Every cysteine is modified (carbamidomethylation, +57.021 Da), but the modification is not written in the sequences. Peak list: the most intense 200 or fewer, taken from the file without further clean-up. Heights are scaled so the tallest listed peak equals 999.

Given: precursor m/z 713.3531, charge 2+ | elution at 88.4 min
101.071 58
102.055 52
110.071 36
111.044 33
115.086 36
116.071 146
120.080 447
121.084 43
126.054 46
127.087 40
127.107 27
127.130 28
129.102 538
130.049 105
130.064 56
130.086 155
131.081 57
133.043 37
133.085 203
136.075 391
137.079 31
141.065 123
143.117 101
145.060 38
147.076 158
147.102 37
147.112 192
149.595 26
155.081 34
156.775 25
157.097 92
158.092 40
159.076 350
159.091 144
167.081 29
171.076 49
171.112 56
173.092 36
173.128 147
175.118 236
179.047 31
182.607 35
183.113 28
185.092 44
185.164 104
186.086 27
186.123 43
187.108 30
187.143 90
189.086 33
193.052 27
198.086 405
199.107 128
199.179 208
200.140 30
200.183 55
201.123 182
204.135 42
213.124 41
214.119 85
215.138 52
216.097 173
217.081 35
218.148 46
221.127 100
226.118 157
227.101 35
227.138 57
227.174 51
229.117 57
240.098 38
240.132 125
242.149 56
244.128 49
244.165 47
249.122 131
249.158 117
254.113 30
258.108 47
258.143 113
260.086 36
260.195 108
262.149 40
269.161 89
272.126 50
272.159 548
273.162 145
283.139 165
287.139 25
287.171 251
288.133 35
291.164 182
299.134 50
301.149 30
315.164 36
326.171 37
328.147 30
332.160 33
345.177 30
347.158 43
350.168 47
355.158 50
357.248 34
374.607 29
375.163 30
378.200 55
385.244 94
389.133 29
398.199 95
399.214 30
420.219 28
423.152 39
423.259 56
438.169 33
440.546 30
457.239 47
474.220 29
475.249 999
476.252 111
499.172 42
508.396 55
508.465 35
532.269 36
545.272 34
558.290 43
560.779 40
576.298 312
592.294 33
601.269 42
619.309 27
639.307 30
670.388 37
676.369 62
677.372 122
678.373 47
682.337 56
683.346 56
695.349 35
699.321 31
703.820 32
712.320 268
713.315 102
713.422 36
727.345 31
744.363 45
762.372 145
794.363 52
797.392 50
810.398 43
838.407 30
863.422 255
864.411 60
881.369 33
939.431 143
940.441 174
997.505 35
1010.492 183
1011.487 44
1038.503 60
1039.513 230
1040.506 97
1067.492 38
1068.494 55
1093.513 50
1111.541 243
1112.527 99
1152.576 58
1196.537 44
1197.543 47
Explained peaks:
immonium F: 120.080
immonium F iso1: 121.084
y1-H2O: 129.102
y1-NH3: 130.086
a2: 131.081
b2-H2O: 141.065
y1: 147.112
b2: 159.076
immonium W: 159.091
y2-H2O: 186.123
y2-NH3: 187.108
b3-H2O: 198.086
y2: 204.135
b3: 216.097
internal-SGV-H2O: 226.118
internal-GVT-H2O: 240.132
internal-SGV: 244.128
internal-PSS-H2O: 254.113
internal-GVT: 258.143
internal-PSS: 272.126
a4: 287.171
y3: 291.164
b4: 315.164
internal-TFT-H2O: 332.160
internal-SGVT: 345.177
internal-TFT: 350.168
y4: 378.200
b5-H2O: 398.199
y5-H2O: 457.239
y5: 475.249
y5 iso1: 476.252
b6-H2O: 545.272
y6-H2O: 558.290
y6: 576.298
y7-H2O: 744.363
y7: 762.372
y8: 863.422
y9: 1010.492
y9 iso1: 1011.487
y10-H2O: 1093.513
y10: 1111.541
Best hit: ASGVTFTWTPSSGK
Match probability: 99%
PTMs: none
Formula: C64H96N16O21
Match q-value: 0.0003
Specificity: one end was not made by the enzyme

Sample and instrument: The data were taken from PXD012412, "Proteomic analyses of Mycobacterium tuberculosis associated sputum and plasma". The study covers Mycobacterium tuberculosis and Homo sapiens. Recorded for this sample: extract: FASP tryptic digest. Protein cleavage by trypsin. MS2 spectra: HCD, acquired on Q Exactive.